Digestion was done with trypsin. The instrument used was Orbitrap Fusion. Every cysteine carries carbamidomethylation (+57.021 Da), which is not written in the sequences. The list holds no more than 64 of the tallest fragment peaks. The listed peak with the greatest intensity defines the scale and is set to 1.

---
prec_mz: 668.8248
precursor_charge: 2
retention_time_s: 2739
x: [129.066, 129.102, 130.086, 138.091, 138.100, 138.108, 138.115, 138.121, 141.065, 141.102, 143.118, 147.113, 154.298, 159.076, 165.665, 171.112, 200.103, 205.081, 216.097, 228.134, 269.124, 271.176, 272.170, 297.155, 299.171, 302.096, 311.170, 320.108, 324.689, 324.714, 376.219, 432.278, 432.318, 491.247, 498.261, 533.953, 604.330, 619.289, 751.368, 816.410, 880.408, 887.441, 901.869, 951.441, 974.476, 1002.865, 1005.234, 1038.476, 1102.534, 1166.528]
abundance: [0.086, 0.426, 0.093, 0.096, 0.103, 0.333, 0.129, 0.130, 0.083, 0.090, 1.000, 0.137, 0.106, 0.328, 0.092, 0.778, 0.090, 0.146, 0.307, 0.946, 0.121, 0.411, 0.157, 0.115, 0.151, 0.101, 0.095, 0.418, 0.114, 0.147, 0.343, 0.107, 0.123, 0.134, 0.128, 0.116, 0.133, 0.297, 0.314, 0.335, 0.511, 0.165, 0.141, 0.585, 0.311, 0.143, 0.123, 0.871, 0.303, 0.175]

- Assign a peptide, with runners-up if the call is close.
  VAGASAEM(ox)LDSAAK
Confidence in the match: 99%

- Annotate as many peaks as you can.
  * 129.07 = int AG
* 129.10 = y1-H2O
* 130.09 = y1-NH3
* 141.07 = int AS-H2O
* 143.12 = a2
* 147.11 = y1
* 159.08 = int AS
* 171.11 = b2
* 200.10 = int AGA
* 216.10 = int GAS
* 228.13 = b3
* 271.18 = y3-H2O
* 299.17 = b4
* 376.22 = y4
* 491.25 = y5
* 604.33 = y6
* 619.29 = y13²⁺
* 751.37 = y7
* 816.41 = y8-CH4SO
* 880.41 = y8
* 887.44 = y9-CH4SO
* 951.44 = y9
* 974.48 = y10-CH4SO
* 1038.48 = y10
* 1102.53 = y12-CH4SO
* 1166.53 = y12

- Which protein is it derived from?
  Nodulin-related protein 1 (CFC21_034744, A0A9R1JLP1), residues 39 to 52.

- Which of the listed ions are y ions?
  y1, y4, y5, y6, y7, y8, y9, y10, y12 and y13.